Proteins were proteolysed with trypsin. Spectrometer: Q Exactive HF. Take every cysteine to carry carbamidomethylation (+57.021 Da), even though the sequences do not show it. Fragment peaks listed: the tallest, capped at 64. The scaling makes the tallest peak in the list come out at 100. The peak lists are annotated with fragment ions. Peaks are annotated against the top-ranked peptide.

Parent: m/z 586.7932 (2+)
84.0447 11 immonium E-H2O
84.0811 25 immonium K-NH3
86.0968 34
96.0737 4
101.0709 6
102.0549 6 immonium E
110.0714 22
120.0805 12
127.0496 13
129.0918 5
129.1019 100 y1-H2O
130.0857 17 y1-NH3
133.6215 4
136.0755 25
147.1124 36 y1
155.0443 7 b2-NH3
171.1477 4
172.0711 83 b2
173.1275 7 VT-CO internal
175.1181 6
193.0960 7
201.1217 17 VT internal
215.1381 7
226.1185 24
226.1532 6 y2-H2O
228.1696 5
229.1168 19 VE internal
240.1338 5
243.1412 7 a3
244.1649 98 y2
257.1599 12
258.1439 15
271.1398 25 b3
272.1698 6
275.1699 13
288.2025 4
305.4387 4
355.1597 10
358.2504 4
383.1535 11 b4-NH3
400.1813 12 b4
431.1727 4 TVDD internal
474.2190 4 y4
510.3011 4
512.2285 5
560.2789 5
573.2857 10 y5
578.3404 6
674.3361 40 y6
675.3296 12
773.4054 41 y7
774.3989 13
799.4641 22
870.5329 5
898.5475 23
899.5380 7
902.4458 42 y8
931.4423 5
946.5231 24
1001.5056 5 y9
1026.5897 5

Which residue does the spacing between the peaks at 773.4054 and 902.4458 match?
Observed difference: 129.0404. Matching residue: glutamate (E). Residue mass: 129.0426.

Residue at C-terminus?
The residue is lysine (K).

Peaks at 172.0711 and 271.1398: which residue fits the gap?
The gap is 99.0687, which matches valine (V), residue mass 99.0684.

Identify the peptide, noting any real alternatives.
- GNVEVTVDDPK | 99%

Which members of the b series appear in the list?
b2, b3 and b4.

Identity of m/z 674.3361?
Ion: y6. m/z: 674.3361. Corresponds to the last 6 residues (TVDDPK), charge 1+.

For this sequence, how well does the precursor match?
Calculated m/z: 586.7933; error: -0.2 ppm.